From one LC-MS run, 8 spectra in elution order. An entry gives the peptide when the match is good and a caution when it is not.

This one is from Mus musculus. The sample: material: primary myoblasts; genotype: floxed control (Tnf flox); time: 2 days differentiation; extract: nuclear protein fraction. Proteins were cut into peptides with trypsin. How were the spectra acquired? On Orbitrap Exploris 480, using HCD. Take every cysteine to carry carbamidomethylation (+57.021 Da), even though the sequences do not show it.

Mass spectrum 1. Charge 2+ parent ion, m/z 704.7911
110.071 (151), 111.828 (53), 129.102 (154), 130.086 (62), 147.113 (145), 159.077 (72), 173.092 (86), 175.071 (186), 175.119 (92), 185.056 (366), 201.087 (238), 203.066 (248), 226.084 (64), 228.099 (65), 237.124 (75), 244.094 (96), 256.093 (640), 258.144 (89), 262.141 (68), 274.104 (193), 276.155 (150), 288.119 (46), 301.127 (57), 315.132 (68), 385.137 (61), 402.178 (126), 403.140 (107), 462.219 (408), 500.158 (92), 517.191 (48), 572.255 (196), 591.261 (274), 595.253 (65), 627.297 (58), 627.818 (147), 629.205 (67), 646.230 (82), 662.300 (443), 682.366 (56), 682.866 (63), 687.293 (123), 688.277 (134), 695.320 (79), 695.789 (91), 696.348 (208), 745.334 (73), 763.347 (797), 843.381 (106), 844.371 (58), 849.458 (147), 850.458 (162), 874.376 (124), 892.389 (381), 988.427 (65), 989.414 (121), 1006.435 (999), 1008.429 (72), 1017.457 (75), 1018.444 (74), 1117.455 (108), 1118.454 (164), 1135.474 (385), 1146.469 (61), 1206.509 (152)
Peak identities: y1-18 (129.102) | y1-17 (130.086) | y1 (147.113) | internal-SA (159.077) | internal-TA (173.092) | a2 (175.071) | b2-18 (185.056) | internal-AE (201.087) | b2 (203.066) | internal-EN-18 (226.084) | internal-EN (244.094) | b3-18 (256.093) | y2-18 (258.144) | b3 (274.104) | y2 (276.155) | internal-SAE (288.119) | internal-AEN (315.132) | b4-18 (385.137) | y4 (462.219) | b5-17 (500.158) | b5 (517.191) | y5 (591.261) | b6-17 (629.205) | b6 (646.230) | y6 (662.300) | precursor-18^2 (695.789) | y7-18 (745.334) | y7 (763.347) | y8-18 (874.376) | y8 (892.389) | y9-18 (988.427) | y9-17 (989.414) | y9 (1006.435) | y10-18 (1117.455) | y10-17 (1118.454) | y10 (1135.474) | y11 (1206.509)
Assignment: DSAENETAEGEEK, probability 0.99

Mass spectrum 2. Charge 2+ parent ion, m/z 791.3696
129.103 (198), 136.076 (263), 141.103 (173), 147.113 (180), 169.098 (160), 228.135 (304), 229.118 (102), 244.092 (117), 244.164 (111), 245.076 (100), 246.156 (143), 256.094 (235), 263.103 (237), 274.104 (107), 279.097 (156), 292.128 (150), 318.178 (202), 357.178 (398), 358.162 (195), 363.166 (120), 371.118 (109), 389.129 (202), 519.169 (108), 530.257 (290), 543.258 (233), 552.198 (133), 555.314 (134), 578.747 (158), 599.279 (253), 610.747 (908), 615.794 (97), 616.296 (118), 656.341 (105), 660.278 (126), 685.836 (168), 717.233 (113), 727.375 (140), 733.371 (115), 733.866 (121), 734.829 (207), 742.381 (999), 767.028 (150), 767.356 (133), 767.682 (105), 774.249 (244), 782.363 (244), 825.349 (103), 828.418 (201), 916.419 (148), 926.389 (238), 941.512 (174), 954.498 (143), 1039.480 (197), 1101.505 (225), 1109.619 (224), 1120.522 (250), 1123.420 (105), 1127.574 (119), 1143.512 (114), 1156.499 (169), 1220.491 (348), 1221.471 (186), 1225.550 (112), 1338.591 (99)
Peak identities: y1-18 (129.103) | y1 (147.113) | b2 (228.135) | internal-NE (244.092) | y3 (318.178) | b3 (357.178) | y5 (530.257) | b4 (543.258) | y6-98 (599.279) | b5 (656.341) | y12-98^2 (685.836) | y7-98 (727.375) | y12^2 (734.829) | precursor-98^2 (742.381) | precursor-18^2 (782.363) | y7 (825.349) | y8-98 (828.418) | y8 (926.389) | y9-98 (941.512) | b8-98 (954.498) | y9 (1039.480) | y10-98 (1127.574) | y10 (1225.550)
Assignment: INEWLTKS[Phospho]PDGNK, probability 0.99

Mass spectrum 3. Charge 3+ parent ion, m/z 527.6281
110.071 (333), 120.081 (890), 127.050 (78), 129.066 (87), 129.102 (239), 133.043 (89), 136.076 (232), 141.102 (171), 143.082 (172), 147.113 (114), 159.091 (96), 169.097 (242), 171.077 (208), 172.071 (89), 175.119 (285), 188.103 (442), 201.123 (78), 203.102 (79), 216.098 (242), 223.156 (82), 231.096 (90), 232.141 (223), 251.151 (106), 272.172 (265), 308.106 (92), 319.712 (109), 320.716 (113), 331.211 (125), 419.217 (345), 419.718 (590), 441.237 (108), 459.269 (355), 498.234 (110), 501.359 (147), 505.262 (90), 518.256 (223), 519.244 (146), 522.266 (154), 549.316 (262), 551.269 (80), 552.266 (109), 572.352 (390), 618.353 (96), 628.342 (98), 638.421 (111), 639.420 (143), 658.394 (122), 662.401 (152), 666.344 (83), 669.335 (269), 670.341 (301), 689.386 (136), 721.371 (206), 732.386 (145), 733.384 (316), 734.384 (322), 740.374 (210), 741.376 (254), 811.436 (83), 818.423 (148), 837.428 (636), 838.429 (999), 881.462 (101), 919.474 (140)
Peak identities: immonium H (110.071) | y1-18 (129.102) | y1 (147.113) | a2 (223.156) | b2 (251.151) | y4 (505.262) | b6 (549.316) | y5 (618.353) | b7 (662.401) | y6 (689.386) | y7 (818.423) | y8 (919.474)
Assignment: HLAGLGLTEAIDKN[Deamidated]K, probability 0.85; or something unlisted, probability 0.15

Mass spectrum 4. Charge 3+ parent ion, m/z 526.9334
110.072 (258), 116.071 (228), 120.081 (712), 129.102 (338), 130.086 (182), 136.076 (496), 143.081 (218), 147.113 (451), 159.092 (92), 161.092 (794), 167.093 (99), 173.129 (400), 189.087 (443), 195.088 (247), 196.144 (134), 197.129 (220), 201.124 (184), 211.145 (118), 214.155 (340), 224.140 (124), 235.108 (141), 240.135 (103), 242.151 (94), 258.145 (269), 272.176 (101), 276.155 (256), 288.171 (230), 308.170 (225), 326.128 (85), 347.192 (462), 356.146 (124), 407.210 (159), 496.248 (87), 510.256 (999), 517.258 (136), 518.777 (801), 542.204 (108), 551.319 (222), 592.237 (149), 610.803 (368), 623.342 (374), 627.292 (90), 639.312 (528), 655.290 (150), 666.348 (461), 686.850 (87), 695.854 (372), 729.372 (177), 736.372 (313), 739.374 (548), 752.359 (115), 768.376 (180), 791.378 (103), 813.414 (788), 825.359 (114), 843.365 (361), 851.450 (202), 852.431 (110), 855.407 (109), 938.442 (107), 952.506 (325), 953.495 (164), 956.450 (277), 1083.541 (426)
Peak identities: immonium H (110.072) | y1-18 (129.102) | y1-17 (130.086) | immonium Y (136.076) | y1 (147.113) | a2 (161.092) | internal-GH-28 (167.093) | internal-SI-28 (173.129) | b2 (189.087) | internal-GH (195.088) | internal-SI (201.124) | internal-YA (235.108) | y2-18 (258.145) | y2 (276.155) | internal-IGH (308.170) | internal-GHM (326.128) | y3 (347.192) | b5 (496.248) | y4 (510.256) | y10^2 (610.803) | y5 (623.342) | b6 (627.292) | y11^2 (639.312) | y12-18^2 (686.850) | y12^2 (695.854) | y13^2 (739.374) | b8-18 (825.359) | b8 (843.365) | y7 (851.450) | b9-18 (938.442) | y8 (952.506) | b9 (956.450) | y9 (1083.541)
Assignment: TSIGHMTDLIYAEK, probability 0.99

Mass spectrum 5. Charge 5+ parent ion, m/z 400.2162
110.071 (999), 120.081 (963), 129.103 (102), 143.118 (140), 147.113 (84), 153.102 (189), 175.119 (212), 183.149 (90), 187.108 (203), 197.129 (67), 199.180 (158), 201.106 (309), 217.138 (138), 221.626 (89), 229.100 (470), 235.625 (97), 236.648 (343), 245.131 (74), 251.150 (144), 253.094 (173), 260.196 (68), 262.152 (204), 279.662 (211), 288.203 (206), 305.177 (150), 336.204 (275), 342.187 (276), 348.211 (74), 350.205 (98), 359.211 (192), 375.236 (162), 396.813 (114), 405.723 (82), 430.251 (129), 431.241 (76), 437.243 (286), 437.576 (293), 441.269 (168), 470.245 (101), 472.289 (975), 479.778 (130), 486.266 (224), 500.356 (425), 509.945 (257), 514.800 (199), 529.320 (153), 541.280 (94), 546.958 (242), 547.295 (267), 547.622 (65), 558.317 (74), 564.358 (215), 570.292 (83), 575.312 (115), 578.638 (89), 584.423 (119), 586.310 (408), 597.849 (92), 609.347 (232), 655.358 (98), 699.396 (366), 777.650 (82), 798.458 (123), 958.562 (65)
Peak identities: immonium H (110.071) | immonium F (120.081) | y1 (175.119) | a2 (201.106) | internal-MI-28 (217.138) | b2 (229.100) | y4^2 (236.648) | internal-MI (245.131) | internal-HL (251.150) | internal-DH (253.094) | y2 (262.152) | y5^2 (305.177) | internal-HVV (336.204) | b3 (342.187) | y3 (375.236) | precursor-17^5 (396.813) | y7^2 (430.251) | y11^3 (437.243) | y11^3 M+1 (437.576) | b4 (470.245) | y4 (472.289) | y8^2 (479.778) | y12^3 (486.266) | y13^3 (509.945) | y9^2 (529.320) | b5 (541.280) | y10^2 (597.849) | y5 (609.347) | y11^2 (655.358) | y8 (958.562)
Assignment: PMIQAFDHVVHLHPLSR, probability 0.99

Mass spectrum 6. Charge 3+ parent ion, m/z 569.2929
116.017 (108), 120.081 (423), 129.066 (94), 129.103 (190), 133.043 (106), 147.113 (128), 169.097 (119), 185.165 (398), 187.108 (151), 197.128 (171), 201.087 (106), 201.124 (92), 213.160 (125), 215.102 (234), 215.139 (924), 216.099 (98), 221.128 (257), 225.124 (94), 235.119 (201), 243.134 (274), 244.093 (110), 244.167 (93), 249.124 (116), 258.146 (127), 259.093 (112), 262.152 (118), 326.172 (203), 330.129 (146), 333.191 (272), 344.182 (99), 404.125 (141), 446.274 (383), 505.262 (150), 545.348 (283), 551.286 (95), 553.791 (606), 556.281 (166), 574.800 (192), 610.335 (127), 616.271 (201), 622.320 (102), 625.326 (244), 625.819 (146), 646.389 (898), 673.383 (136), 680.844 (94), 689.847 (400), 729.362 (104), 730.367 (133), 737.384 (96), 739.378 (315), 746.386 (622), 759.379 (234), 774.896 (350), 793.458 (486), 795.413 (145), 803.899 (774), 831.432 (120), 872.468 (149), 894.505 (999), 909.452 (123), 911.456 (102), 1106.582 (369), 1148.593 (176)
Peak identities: y1-18 (129.103) | y1 (147.113) | a2 (187.108) | b2 (215.102) | y2 (244.167) | internal-IET-18 (326.172) | internal-IET (344.182) | y11^2 (574.800) | y12^2 (625.326) | y7 (673.383) | y13-18^2 (680.844) | y13^2 (689.847) | y14-18^2 (737.384) | y14^2 (746.386) | y15^2 (803.899) | y11 (1148.593)
Assignment: VDIETPNLEGTLTGPK plus a sodium ion in place of a proton (+21.982 Da), site not determined, probability 0.90

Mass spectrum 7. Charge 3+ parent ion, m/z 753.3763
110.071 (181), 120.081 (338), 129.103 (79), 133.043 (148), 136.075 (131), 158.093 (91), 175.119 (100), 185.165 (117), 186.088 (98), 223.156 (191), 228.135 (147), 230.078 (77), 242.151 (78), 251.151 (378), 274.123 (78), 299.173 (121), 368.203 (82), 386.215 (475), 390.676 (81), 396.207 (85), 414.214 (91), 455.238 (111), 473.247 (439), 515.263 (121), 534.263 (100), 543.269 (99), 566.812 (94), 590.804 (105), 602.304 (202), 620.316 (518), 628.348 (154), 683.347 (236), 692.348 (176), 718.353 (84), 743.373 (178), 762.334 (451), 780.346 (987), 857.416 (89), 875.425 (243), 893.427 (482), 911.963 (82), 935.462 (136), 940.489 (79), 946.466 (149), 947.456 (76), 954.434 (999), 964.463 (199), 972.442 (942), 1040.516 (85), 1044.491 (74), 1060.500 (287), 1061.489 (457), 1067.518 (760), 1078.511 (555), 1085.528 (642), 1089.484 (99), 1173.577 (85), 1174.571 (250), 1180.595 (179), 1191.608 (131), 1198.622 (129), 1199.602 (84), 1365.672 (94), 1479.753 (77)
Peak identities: no ion series assigned
Assignment: unidentified

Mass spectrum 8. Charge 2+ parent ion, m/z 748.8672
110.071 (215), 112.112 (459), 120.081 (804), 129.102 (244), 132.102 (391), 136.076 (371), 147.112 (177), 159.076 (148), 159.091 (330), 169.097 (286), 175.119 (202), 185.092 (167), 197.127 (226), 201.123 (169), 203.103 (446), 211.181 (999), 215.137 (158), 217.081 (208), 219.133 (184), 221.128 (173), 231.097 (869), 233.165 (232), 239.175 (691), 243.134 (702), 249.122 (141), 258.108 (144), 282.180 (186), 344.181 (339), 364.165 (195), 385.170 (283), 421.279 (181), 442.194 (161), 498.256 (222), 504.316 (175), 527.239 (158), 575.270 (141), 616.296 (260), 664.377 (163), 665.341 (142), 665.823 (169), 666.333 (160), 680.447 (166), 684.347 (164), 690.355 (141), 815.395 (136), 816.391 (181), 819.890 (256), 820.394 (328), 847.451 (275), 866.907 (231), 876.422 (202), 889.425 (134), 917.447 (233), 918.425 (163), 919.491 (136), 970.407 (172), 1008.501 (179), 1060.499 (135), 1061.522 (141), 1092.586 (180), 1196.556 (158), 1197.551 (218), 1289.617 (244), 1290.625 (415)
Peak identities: immonium F (120.081) | y1 (132.102) | b2 (217.081) | y2-18 (243.134) | b4 (385.170) | b5 (498.256) | b8-17 (889.425)
Assignment: DTPALFNFTTQEL, probability 0.60; or something unlisted, probability 0.40